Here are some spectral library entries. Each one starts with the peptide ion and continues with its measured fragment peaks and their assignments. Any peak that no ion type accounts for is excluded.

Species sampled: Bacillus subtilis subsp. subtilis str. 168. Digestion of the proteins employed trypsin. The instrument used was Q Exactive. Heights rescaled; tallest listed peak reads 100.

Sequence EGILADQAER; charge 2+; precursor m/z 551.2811
112.087 7 R-NH3 immonium
158.093 11 y1-NH3
169.062 15 b2-H2O
175.119 93 y1
187.072 57 b2
300.154 24 b3
395.230 12 b4-H2O
503.256 25 y4
618.283 49 y5
689.321 100 y6
802.407 51 y7
Confidence in the match: confident

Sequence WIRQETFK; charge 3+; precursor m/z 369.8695
112.087 7 R-NH3 immonium
120.081 100 F immonium
129.103 67 y1-H2O
130.086 47 y1-NH3
147.113 58 y1
159.092 78 W immonium
284.160 7 b4-NH3++
294.181 14 y2
404.718 7 y6++
527.293 13 int(IRQE)
921.516 37 y7
Confidence in the match: confident

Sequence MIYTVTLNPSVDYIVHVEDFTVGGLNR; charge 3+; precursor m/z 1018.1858
104.053 10 M immonium
136.076 34 Y immonium
175.119 12 y1
217.137 92 a2
245.132 56 b2
247.107 14 int(YT-H2O)
265.117 16 int(YT)
284.160 12 int(PSV)
329.182 7 int(TLN)
399.187 16 int(PSVD)
408.195 19 b3
459.264 9 y4
491.233 39 b4-H2O
509.246 15 b4
516.290 16 y5
562.253 7 int(PSVDY)
590.298 17 b5-H2O
691.345 10 b6-H2O
863.472 28 y8
978.508 10 y9
1107.545 43 y10
1206.613 26 y11
1343.671 64 y12
1442.738 35 y13
1555.819 14 y14
1718.884 13 y15
1833.925 10 y16
2117.065 100 y19
2231.101 46 y20
2344.205 21 y21
2445.243 51 y22
Confidence in the match: confident